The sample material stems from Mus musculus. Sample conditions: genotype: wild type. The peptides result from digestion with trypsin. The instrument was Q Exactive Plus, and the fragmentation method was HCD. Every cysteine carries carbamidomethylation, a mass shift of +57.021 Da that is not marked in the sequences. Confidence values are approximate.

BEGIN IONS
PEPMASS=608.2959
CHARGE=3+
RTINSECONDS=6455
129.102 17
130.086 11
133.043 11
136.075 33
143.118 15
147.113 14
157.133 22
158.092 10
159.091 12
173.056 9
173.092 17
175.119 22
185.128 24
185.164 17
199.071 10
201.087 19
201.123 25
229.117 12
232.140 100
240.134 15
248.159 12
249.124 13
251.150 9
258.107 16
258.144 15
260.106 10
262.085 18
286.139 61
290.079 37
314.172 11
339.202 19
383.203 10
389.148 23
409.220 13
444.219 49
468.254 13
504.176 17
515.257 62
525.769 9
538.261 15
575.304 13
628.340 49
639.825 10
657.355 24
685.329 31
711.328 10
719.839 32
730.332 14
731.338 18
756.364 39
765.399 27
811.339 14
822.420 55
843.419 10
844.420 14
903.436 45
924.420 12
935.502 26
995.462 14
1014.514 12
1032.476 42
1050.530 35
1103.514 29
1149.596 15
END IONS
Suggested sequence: GDLVCEVDLGHLAPDGR
Match probability: 99%
Modifications: only the fixed ones
Precursor error: -1.1 ppm
Matched intensity: 59%
Bond coverage: 14 of 16
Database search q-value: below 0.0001
Source protein: Prostaglandin reductase-3 (Ptgr3, Q8BGC4)
Residues: 326-342
Order taken from the database: G1-D2, P14-D15
Matched peaks:
y1: 175.119
y2: 232.140
y4: 444.219
y5: 515.257
y6: 628.340
y7: 765.399
y7 2+: 383.203
y8: 822.420
y9: 935.502
y9 2+: 468.254
y10: 1050.530
y10 2+: 525.769
y11: 1149.596
y11 2+: 575.304
y12 2+: 639.825
y13 2+: 719.839
b2: 173.056
b3: 286.139
y1-NH3: 158.092
y5-H2O 2+: 249.124
y13-NH3 2+: 711.328
a3: 258.144
internal LA-CO: 157.133
internal LA: 185.128
internal DL-CO: 201.123
internal DL: 229.117
internal HL: 251.150
internal VC: 260.106
internal CE-CO: 262.085
internal CE: 290.079
internal VCE: 389.148
internal CEVD: 504.176
Imm-C(cam): 133.043